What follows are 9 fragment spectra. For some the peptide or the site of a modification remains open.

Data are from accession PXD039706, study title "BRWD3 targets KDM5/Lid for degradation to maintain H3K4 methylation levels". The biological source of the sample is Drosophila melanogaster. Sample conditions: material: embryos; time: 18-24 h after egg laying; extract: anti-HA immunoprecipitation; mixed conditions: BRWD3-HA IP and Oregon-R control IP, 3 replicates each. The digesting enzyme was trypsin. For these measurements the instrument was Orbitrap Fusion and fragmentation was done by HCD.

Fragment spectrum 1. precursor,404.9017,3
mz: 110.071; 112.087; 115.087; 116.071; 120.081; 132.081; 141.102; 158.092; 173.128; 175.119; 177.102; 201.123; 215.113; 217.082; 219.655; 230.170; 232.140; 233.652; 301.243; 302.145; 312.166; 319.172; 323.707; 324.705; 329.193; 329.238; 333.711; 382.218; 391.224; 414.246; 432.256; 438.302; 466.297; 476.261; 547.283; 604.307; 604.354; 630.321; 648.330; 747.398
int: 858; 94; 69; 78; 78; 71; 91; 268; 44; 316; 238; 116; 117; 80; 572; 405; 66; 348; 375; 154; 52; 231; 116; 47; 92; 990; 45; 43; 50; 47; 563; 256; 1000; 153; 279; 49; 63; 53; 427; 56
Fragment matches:
b2 466.297
b1 329.238
H immonium 110.071
y4 432.256
y6 648.330
tag ion 230.170
a1 301.243
b2(2+) 233.652
y1 175.119
y5 547.283
y1-17 158.092
a2 438.302
y3 319.172
y3-17 302.145
y2-17 215.113
internal-VT 201.123
R-17 immonium 112.087
internal-TD 217.082
y2 232.140
y7 747.398
y6-18 630.321
b5(2+) 391.224
b4-18(2+) 324.705
y4-18 414.246
b4(2+) 333.711
internal-VT-28 173.128
b5-18(2+) 382.218
Peptide: [TMT6plex]-VHVTDLSGR
Chance of being right: 0.99
PTMs: a TMT 6/10/11-plex tag on the N-terminus | Protein: Small ribosomal subunit protein uS11A (RpS14a, C0HKA0) | Cleavage: one end was not made by the enzyme

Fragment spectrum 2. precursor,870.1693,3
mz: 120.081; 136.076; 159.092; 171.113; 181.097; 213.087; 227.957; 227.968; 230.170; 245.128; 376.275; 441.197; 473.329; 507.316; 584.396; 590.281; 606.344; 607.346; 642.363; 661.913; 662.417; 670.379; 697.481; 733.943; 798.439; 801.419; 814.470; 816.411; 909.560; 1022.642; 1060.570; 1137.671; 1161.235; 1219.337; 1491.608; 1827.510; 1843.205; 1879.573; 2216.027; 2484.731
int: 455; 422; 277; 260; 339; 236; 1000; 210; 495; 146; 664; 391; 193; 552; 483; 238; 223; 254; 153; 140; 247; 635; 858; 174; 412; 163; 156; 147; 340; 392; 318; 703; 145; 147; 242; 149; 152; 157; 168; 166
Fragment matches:
b4 697.481
b8 1137.671
y1 376.275
y3 670.379
y2 507.316
tag ion 230.170
b3 584.396
Y immonium 136.076
y4 798.439
b7 1022.642
internal-PDID 441.197
b6 909.560
y6 1060.570
internal-PD 213.087
Peptide: [TMT6plex]-LLQLPDIDPTLVYVQYMK[TMT6plex] via the M+1 peak
Chance of being right: 0.99
PTMs: a TMT 6/10/11-plex tag on the N-terminus and a TMT 6/10/11-plex tag on K18 | Protein: Protein suppressor of forked (su(f), P25991)

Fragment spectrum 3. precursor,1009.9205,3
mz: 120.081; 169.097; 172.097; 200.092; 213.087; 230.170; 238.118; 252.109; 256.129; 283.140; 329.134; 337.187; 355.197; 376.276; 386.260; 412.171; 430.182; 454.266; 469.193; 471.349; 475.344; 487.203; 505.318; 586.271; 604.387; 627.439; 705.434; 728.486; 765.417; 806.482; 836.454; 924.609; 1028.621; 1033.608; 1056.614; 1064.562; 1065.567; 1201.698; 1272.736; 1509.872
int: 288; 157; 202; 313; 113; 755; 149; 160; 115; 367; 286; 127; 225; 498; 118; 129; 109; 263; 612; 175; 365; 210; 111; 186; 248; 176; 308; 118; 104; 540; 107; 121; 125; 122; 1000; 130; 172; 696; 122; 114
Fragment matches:
b7 1056.614
tag ion 230.170
y9 1201.698
y5 806.482
y1 376.276
internal-PAN 283.140
y2 475.344
y4 705.434
F immonium 120.081
internal-PGTVV 454.266
y3 604.387
internal-PGTV 355.197
internal-AP 169.097
internal-PGT-18 238.118
a7 1028.621
y10 1272.736
y7 1033.608
internal-PGT 256.129
b12 1509.872
Peptide: [TMT6plex]-VETGVLK[Succinyl]PGTVVVFAPANITTEVK[TMT6plex]
Chance of being right: 0.40

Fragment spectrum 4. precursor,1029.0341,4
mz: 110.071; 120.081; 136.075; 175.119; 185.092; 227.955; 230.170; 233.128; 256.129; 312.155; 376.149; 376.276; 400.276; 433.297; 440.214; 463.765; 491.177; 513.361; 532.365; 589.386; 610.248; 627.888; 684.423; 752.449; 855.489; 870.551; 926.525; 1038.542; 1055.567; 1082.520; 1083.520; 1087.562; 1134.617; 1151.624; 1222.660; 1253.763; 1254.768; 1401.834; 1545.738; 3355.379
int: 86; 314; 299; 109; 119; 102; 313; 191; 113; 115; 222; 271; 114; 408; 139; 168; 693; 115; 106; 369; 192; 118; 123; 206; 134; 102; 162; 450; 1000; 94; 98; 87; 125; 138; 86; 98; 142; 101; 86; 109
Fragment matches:
b9 1055.567
internal-PYDD 491.177
y8 1038.542
y2 433.297
y4 589.386
F immonium 120.081
tag ion 230.170
Y immonium 136.075
y1 376.276
internal-PYD 376.149
y5 752.449
b8 926.525
y9 1151.624
b7 855.489
b10-18 1134.617
b5 684.423
b3 513.361
b2 400.276
y3 532.365
b13 1545.738
y10 1222.660
Peptide: [TMT6plex]-GLLGNGNAEPYDDFLLIDGTLAENSAALGNDYGVGK[TMT6plex] via the M+1 peak
Chance of being right: 0.85
PTMs: a TMT 6/10/11-plex tag on the N-terminus and a TMT 6/10/11-plex tag on K36 | Protein: Apolipophorins (apolpp, Q9V496)

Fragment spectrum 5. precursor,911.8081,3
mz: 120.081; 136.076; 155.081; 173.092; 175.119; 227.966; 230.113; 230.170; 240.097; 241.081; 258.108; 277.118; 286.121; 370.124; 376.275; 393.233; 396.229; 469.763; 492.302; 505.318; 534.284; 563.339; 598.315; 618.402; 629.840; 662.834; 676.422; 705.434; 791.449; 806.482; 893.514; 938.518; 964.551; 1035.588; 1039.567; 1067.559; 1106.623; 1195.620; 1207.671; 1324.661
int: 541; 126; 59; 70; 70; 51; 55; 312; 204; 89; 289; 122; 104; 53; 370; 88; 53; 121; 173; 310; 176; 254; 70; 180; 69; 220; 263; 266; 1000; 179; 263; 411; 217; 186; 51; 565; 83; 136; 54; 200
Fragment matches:
b5 791.449
b7 1067.559
F immonium 120.081
b6 938.518
y1 376.275
tag ion 230.170
y2 505.318
internal-EQ 258.108
y4 705.434
b4 676.422
y6 893.514
b3 563.339
y7 964.551
internal-EQ-18 240.097
b9 1324.661
y8 1035.588
y3 618.402
y5 806.482
b2 492.302
b8 1195.620
Y immonium 136.076
internal-FE 277.118
b1 393.233
y9 1106.623
internal-AT 173.092
internal-AT-18 155.081
internal-AAS 230.113
y10 1207.671
a7 1039.567
Peptide: [TMT6plex]-YVALDFEQEMATAAASTSLEK[TMT6plex]
Chance of being right: 0.99
PTMs: a TMT 6/10/11-plex tag on the N-terminus and a TMT 6/10/11-plex tag on K21 | Cleavage: one end was not made by the enzyme

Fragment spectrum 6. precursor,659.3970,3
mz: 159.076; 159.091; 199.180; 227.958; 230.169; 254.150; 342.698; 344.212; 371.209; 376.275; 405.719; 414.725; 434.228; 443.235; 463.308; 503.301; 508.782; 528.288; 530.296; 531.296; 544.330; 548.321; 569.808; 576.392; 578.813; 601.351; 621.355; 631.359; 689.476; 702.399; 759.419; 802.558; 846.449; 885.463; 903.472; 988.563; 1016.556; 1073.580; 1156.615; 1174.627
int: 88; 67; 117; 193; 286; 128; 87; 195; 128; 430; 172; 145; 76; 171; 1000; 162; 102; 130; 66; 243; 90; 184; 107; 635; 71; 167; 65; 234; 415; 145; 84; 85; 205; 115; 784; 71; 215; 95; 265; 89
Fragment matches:
y2 463.308
b9 903.472
y3 576.392
y1 376.275
y4 689.476
tag ion 230.169
b12-18 1156.615
b10 1016.556
b8 846.449
b5 601.351
b6 702.399
b9-18 885.463
b11 1073.580
b4 544.330
b12 1174.627
internal-GT 159.076
y5 802.558
b7 759.419
a10 988.563
Peptide: [TMT6plex]-SLGGGTGSGLGTLLISK[TMT6plex]
Chance of being right: 0.99
PTMs: a TMT 6/10/11-plex tag on the N-terminus and a TMT 6/10/11-plex tag on K17 | Protein: Tubulin beta chain (betaTub97EF, Q9VAX7) | Cleavage: one end was not made by the enzyme

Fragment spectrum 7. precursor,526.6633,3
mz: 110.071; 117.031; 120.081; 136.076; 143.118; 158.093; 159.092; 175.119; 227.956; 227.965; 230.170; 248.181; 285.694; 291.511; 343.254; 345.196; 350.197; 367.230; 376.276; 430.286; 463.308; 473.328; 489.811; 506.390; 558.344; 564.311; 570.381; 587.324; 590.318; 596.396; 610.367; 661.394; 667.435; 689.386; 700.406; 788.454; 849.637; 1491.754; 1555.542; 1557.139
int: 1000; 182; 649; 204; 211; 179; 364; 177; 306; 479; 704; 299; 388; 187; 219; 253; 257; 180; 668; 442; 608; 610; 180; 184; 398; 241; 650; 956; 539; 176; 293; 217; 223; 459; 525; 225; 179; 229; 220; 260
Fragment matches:
b3 587.324
tag ion 230.170
y1 376.276
y3 570.381
y2 473.328
b4 700.406
a2 430.286
y3(2+) 285.694
b1 345.196
y4 667.435
Peptide: [TMT6plex]-DLEILPPPPK[TMT6plex] via the M+1 peak
Chance of being right: 0.99
PTMs: a TMT 6/10/11-plex tag on the N-terminus and a TMT 6/10/11-plex tag on K10 | Protein: Protein crooked neck (crn, P17886)

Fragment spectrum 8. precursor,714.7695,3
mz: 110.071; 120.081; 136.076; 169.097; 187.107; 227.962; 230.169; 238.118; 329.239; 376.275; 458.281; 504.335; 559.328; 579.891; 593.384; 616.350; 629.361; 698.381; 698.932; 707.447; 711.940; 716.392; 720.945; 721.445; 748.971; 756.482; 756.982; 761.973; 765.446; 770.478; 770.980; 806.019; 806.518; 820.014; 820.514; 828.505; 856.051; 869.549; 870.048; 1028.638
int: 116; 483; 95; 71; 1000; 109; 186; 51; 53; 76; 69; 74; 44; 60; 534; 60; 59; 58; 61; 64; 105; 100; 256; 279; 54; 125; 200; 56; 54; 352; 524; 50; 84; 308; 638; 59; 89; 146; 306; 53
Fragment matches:
y2 187.107
b7(2+) 593.384
b11(2+) M+1 770.980
F immonium 120.081
b11(2+) 770.478
b12(2+) 820.014
b10(2+) M+1 721.445
b10(2+) 720.945
tag ion 230.169
b13(2+) 869.549
b10-18(2+) 711.940
y2-18 169.097
b2 458.281
b4 616.350
b6 828.505
b11-17(2+) 761.973
b1 329.239
b3 559.328
Peptide: [TMT6plex]-VETGVLK[TMT6plex]PGTVVVFAPA
Chance of being right: 0.99
PTMs: a TMT 6/10/11-plex tag on the N-terminus and a TMT 6/10/11-plex tag on K7 | Protein: Elongation factor 1-alpha 1 (eEF1alpha1, P08736) | Cleavage: one end was not made by the enzyme

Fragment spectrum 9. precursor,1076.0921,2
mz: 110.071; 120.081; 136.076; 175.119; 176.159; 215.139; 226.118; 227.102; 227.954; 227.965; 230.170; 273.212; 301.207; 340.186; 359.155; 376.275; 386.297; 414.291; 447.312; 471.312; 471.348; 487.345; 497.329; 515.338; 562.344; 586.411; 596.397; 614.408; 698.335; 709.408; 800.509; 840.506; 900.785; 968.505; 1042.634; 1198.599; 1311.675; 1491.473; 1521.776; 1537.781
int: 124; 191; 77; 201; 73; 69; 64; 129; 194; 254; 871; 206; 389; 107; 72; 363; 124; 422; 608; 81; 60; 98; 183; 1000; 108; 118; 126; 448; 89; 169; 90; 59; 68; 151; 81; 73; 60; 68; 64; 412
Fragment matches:
b3 515.338
tag ion 230.170
y2 447.312
b4 614.408
b2 414.291
y11 1537.781
b1 301.207
y1 376.275
a1 273.212
F immonium 120.081
b3-18 497.329
y4 709.408
y6 968.505
internal-PE 227.102
b4-18 596.397
a2 386.297
a4 586.411
y3 562.344
internal-PEL 340.186
a3 487.345
internal-PELTQ[Deamidated]Q 698.335
y8 1198.599
internal-TQ[Deamidated]Q 359.155
internal-LT 215.139
y9 1311.675
b6 840.506
Peptide: [TMT6plex]-ALTVPELTQ[Deamidated]QMFDAK[TMT6plex]
Chance of being right: 0.95
PTMs: a TMT 6/10/11-plex tag on the N-terminus, deamidation on Q9 and a TMT 6/10/11-plex tag on K15